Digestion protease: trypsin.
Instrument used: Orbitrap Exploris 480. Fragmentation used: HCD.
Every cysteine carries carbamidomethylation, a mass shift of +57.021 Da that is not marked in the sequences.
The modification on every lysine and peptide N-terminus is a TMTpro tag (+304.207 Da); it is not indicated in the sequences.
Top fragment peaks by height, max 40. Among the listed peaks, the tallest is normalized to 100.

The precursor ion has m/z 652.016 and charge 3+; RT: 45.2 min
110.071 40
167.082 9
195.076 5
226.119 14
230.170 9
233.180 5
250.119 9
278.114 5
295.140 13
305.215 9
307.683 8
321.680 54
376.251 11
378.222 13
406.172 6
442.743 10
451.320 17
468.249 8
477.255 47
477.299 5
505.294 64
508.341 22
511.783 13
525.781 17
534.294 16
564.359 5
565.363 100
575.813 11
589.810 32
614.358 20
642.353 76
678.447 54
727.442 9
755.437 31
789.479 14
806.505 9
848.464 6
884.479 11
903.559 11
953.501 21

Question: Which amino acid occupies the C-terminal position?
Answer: K = lysine.

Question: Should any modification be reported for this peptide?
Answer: Yes. Modification entry: phosphorylation on S6.

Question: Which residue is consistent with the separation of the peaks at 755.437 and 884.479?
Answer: Observed 129.042, residue mass 129.043, matched to glutamate (E).

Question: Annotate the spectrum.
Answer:
y1 451.32
y2 508.34
y3 565.36
y4 678.45
y5 806.51
y6 903.56
b1 376.25
b2 505.29
b3 642.35
b3++ 321.68
b4 755.44
b4++ 378.22
b5 884.48
b5++ 442.74
y5-NH3 789.48
b6-H3PO4 953.50
b6-H3PO4++ 477.26
b7-H3PO4++ 525.78
b8-H3PO4++ 589.81
a2 477.30
a3 614.36
a4 727.44
int(PQ) 226.12
immonium H 110.07
whole tag 305.22

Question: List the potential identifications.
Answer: AEHLES[+79.9663]PQLGGK - 99%

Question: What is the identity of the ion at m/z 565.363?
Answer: m/z 565.363 is identified as y3, representing the last 3 residues (GGK), charge 1+.